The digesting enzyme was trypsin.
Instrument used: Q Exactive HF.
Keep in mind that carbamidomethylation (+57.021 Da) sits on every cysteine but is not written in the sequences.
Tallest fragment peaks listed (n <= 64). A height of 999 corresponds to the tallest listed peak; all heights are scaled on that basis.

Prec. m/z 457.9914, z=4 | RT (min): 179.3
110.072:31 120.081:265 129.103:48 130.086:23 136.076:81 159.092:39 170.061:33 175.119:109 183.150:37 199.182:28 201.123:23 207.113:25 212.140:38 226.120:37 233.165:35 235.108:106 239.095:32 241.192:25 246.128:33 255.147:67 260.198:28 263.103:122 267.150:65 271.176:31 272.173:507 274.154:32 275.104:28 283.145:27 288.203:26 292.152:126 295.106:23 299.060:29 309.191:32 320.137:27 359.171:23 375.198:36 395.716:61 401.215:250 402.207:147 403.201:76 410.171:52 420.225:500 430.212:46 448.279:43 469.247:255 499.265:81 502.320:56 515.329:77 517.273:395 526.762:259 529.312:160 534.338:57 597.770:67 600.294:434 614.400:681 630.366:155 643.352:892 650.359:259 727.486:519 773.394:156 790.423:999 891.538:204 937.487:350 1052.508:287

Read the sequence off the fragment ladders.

A precursor at m/z 457.9914 with charge 4+ means a neutral mass of 1827.936 Da.

y series, reading in from the C-terminus, initial value water plus a proton (19.018):
y1 175.119: +156.101 = R
y2 272.173: +97.054 = P
y3 401.215: +129.042 = E
y4 529.312: +128.097 = K
y5 643.352: +114.040 = N
y6 790.423: +147.071 = F
y7 937.487: +147.064 = F
y8 1052.508: +115.021 = D
Intact peptide (MH+) less the final y ion: 776.44 = an open gap

The b ladder begins at 1.007 (a proton) and is read from the N-terminus:
b? 420.225: +419.218 = an open gap
b? 517.273: +97.048 = P
b? 630.366: +113.093 = L/I

From b 630.366, y 1052.508 and the neutral mass: 147.08 = F

So far the sequence reads [419.218]PLFDFFNKEPR, with masses in place of the unread parts. Any L could be I.

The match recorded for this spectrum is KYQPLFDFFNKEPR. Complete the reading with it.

419.218 Da is KYQ, whose residues add up to 419.217.
Total: 1827.931 Da calculated, 1827.936 Da from the precursor.

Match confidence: very strong, 99%
Peak identities: 175.119 y1; 272.173 y2; 401.215 y3; 529.312 y4; 643.352 y5; 790.423 y6; 395.716 y6^2+; 937.487 y7; 469.247 y7^2+; 1052.508 y8; 526.762 y8^2+; 600.294 y9^2+; 420.225 b3; 517.273 b4; 630.366 b5; 255.147 y2-NH3; 773.394 y6-NH3; 274.154 b2-H2O; 402.207 b3-H2O; 403.201 b3-NH3; 499.265 b4-H2O; 226.120 int. QP; 235.108 int. FD-CO; 263.103 int. FD; 410.171 int. FDF; 120.081 imm F; 136.076 imm Y